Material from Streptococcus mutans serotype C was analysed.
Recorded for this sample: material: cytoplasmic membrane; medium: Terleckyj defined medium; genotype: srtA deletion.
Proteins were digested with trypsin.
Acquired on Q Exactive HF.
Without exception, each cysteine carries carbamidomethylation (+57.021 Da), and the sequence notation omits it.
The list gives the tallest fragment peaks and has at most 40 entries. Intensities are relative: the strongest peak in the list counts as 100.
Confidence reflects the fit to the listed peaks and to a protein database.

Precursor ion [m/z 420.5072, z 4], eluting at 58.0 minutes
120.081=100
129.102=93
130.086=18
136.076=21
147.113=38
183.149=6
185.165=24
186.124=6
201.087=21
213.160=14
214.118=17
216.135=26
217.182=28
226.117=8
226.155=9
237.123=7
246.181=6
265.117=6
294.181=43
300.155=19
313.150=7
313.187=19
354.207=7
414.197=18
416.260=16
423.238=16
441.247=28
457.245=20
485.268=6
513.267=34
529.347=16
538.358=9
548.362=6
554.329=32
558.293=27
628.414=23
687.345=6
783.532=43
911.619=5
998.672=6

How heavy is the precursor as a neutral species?
Take the m/z, subtract 1.00728, multiply what remains by 4, and you get 1678.000 Da.

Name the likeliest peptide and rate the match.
{"AEVNVAPSKPITILVK": "confident"}

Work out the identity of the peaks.
129.10 y1-H2O, 130.09 y1-NH3, 147.11 y1, 201.09 b2, 246.18 y2, 300.16 b3, 313.19 int VNV, 414.20 b4, 485.27 a5, 513.27 b5, 538.36 int PITIL, 548.36 y10++, 783.53 y7, 911.62 y8
Likely co-fragmented peptide: KPQSLFTYFK [z=3] - 226.16 b2, 294.18 y2, 441.25 b4, 457.25 y3, 554.33 b5, 558.29 y4